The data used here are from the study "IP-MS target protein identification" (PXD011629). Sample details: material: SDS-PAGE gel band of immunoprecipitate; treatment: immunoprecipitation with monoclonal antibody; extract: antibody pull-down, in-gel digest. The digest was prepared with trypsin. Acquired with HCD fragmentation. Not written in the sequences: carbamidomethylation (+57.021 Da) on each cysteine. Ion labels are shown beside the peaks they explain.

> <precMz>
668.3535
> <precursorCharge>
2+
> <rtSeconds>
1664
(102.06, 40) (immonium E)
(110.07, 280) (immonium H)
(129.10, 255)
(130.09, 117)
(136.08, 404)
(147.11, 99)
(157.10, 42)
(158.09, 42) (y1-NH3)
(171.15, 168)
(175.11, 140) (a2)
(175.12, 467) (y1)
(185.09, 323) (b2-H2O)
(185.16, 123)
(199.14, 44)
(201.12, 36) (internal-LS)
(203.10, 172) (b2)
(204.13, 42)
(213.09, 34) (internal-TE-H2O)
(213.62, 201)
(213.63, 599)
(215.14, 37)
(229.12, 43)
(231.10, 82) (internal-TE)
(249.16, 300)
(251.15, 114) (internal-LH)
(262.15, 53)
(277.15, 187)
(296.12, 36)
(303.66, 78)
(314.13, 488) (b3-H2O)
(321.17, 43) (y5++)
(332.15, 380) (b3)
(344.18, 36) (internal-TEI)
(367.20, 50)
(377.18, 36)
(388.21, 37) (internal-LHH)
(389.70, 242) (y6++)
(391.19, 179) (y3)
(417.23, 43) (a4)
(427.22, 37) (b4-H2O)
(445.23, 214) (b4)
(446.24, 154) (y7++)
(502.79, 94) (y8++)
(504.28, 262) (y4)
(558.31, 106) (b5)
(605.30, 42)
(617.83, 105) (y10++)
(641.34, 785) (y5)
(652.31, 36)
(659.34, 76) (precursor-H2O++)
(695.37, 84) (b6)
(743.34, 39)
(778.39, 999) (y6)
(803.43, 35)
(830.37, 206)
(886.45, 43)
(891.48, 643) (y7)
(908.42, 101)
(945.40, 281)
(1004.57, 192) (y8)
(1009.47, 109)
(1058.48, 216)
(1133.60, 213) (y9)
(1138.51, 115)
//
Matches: {"TTEILHHLSER": 0.99}
Mods: none | Bonds covered: 9 of 10 | Protein: HAUS augmin-like complex subunit 1 (HAUS1, Q96CS2) | Species: Homo sapiens | Neutral mass: 1334.692 Da